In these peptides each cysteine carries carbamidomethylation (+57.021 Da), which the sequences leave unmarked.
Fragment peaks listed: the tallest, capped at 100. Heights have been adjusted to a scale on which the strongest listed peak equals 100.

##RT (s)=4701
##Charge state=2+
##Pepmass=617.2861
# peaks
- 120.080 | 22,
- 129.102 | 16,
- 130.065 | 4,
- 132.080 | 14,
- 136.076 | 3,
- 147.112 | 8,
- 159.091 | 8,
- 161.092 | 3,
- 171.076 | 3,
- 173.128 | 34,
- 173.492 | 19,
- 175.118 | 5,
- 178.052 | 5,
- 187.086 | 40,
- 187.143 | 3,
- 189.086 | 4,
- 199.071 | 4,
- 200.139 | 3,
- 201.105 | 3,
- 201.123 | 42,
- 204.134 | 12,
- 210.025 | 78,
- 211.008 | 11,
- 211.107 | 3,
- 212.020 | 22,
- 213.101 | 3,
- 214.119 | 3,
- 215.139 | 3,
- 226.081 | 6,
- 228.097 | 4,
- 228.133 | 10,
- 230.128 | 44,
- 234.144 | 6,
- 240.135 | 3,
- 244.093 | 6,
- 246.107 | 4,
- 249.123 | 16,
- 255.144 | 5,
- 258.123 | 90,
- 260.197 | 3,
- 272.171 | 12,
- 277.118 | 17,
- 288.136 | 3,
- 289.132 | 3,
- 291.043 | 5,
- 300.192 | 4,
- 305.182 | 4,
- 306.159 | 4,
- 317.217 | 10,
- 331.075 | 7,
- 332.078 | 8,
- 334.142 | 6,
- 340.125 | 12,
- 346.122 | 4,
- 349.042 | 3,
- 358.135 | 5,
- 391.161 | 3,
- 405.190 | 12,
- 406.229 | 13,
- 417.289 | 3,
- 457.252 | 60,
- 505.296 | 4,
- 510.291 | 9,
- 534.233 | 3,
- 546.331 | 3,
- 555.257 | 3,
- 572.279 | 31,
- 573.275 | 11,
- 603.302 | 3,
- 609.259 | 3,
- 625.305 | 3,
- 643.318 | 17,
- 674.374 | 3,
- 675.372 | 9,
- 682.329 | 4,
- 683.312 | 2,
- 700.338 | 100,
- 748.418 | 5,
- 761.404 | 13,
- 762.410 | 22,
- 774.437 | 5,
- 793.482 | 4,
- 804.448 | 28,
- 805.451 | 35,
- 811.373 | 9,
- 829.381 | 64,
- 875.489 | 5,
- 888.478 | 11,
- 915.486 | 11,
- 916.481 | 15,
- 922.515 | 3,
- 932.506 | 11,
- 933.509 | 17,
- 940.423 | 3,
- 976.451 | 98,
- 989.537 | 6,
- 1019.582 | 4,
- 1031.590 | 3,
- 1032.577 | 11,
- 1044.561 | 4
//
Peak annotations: 175.118: y1 +R, 272.171: y2 +P, 457.252: y4 +GQ, 572.279: y5 +N(deam), 643.318: y6 +A, 700.338: y7 +G, 829.381: y8 +E, 976.451: y9 +F, 258.123: b2 +AW, 405.190: b3 +F, 534.233: b4 +E, 255.144: y2-NH3, 555.257: y5-NH3, 683.312: y7-NH3, 811.373: y8-H2O, 230.128: a2, 244.093: internal GAN(deam), 249.123: internal FE-CO, 277.118: internal FE, 334.142: internal FEG, 120.080: imm. F, 159.091: imm. W
Proposed sequence: AWFEGAN(deam)GQPR
Estimated confidence: very strong, 99%
Modified residues: deamidation on N7
Formula: C55H76N16O17
Monoisotopic mass: 1232.5574 Da
Error: +0.2 ppm
Matched intensity: 46%
Protein match: Coronin-7 (Coro7, Q9D2V7)
Taxon: Mus musculus
Neutral mass: 1232.558 Da
Order not fixed by the main ion series: A1-W2, G8-Q9

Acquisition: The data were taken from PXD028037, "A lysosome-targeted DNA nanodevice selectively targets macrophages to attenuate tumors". The sample originates from Mus musculus. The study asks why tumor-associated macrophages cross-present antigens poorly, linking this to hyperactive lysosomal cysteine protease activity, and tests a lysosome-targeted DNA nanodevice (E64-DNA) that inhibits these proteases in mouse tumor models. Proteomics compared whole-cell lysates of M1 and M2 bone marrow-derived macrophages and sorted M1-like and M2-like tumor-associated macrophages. Digestion was done with trypsin. Spectra from Orbitrap Fusion Lumos, fragmentation method HCD.